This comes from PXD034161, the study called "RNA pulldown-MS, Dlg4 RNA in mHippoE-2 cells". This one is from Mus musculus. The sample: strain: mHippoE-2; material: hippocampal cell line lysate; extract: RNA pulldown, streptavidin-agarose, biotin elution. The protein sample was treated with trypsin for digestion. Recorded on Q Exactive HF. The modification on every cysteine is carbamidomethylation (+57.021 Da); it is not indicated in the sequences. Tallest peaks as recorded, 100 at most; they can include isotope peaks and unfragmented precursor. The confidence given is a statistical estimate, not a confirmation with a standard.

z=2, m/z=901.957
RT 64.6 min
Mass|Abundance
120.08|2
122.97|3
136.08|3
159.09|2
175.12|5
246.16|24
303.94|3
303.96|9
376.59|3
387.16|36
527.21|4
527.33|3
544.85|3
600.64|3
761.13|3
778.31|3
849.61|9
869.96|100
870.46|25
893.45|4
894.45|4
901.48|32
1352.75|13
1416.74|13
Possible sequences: {"RDDPSGQM(+15.99)LLLLSDAR": "about even"}
Observed mass: 1801.899 Da
Labelled peaks: 175.12 y1, 246.16 y2, 1416.74 y13, 387.16 b3, 1352.75 y13-CH4SO, 869.96 p-CH4SO^2, 893.45 p-NH3^2, 870.46 p-CH4SO^2 M+1